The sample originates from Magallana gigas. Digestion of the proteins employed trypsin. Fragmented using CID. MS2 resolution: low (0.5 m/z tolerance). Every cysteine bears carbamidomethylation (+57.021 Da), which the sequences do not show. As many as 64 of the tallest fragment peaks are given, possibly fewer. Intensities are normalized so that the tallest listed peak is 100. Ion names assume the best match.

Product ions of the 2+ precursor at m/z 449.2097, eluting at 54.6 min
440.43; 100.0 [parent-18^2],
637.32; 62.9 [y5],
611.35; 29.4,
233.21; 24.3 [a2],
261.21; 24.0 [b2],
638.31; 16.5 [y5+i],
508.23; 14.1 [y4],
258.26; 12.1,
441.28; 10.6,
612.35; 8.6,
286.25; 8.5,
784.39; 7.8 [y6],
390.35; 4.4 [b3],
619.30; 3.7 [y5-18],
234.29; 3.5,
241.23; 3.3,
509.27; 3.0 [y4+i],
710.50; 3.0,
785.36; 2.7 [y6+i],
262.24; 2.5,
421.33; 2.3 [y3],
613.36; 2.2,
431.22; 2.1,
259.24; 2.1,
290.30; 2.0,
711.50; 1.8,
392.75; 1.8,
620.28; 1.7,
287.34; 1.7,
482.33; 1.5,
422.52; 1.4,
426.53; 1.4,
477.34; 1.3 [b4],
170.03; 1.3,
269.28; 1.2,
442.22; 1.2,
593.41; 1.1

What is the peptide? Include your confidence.
IFESMDR (prob. 99%)

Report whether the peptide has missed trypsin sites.
Missed cleavages: none.

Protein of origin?
Isocitrate dehydrogenase [NAD] subunit, mitochondrial (CGI_10019894, K1Q9G3), residues 80 to 86.

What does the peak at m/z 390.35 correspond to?
m/z 390.35 is identified as b3, representing the first 3 residues (IFE), charge 1+.

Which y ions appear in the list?
y3, y4, y5 and y6.